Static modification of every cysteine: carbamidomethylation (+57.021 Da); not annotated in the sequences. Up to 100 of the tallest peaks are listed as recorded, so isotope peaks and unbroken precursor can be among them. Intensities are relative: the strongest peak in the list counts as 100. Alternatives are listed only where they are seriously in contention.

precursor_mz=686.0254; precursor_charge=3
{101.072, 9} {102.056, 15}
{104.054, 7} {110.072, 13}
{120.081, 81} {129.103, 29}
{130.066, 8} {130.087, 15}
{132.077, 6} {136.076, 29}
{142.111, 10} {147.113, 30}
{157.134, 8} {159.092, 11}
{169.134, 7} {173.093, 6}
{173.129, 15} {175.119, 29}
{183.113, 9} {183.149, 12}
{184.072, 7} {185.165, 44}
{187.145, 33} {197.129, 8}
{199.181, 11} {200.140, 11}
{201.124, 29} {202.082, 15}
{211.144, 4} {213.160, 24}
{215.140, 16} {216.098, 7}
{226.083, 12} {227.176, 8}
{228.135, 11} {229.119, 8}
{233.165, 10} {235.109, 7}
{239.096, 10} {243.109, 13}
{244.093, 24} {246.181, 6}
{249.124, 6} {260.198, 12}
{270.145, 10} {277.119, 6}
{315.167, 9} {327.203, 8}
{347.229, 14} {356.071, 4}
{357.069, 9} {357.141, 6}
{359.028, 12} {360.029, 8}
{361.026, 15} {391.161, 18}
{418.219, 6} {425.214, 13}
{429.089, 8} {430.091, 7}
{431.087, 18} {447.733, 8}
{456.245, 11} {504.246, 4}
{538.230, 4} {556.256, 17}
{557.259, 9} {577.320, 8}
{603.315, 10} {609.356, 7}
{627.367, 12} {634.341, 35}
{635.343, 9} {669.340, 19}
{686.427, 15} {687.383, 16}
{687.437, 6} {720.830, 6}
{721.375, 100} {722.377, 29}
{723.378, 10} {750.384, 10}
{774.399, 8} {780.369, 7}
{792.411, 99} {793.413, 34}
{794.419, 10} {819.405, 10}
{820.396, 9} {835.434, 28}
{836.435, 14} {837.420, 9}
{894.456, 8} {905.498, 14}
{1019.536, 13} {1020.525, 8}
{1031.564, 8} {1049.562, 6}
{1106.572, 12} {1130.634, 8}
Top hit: VLNEFFSLSNLASGTESIK (firm)
Theoretical neutral mass: 2055.0524 Da
Error: +0.9 ppm
Matched intensity: 60%
Taxon: Homo sapiens
Measured neutral mass: 2055.054 Da
Interpreted peaks:
- y1, 147.113
- y2, 260.198
- y3, 347.229
- y5, 577.320
- y6, 634.341
- y7, 721.375
- y8, 792.411
- y9, 905.498
- y10, 1019.536
- y11, 1106.572
- b2, 213.160
- b3, 327.203
- b4, 456.245
- b5, 603.315
- b6, 750.384
- b7, 837.420
- y1-H2O, 129.103
- y1-NH3, 130.087
- y8-H2O, 774.399
- b7-H2O, 819.405
- b7-NH3, 820.396
- a2, 185.165
- int SL-CO, 173.129
- int SL-H2O, 183.113
- int SN-H2O, 184.072
- int LN-CO, 200.140
- int SL, 201.124
- int SN, 202.082
- int ASG, 216.098
- int NE-H2O, 226.083
- int LN, 228.135
- int FS, 235.109
- int NE, 244.093
- int EF-CO, 249.124
- int EF, 277.119
- int LSN, 315.167
- int NEF, 391.161
- int LNEF, 504.246
- int NEFF, 538.230
- imm(E), 102.056
- imm(F), 120.081
- y6 13C, 635.343
- y7 13C, 722.377
- y7 13C2, 723.378
- y8 13C, 793.413
- y8 13C2, 794.419

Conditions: Species sampled: Homo sapiens. The sample: material: bladder tissue; method: LC-MS/MS, Q Exactive HF. The digest was prepared with trypsin. For these spectra the fragmentation method was HCD.